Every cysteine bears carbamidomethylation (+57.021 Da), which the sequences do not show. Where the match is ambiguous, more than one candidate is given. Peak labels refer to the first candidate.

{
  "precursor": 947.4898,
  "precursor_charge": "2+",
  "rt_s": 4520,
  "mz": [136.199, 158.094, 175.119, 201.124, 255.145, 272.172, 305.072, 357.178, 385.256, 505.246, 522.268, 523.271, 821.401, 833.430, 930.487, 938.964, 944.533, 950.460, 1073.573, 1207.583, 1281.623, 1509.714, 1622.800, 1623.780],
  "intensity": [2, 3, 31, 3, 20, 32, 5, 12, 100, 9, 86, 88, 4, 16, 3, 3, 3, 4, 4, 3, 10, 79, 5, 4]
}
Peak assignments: 175.119 = y1, 272.172 = y2, 385.256 = y3, 944.533 = y8, 1073.573 = y9, 833.430 = y14^2+, 357.178 = b3, 821.401 = b7, 1509.714 = b13, 1622.800 = b14, 158.094 = y1-NH3, 255.145 = y2-NH3, 201.124 = a2, 938.964 = prec-NH3^2+
Candidate peptides:
1. LDQITVEEVMLTDIPR with a sodium ion in place of a proton (+21.982 Da) (unlocalised): tentative, 40%
2. anything else: tentative, 60%
Precursor neutral mass: 1892.965 Da

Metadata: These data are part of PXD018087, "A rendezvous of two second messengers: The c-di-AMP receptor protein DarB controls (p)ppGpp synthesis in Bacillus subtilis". Organism(s): Bacillus subtilis subsp. subtilis str. 168. The digesting enzyme was trypsin. Fragmentation by HCD.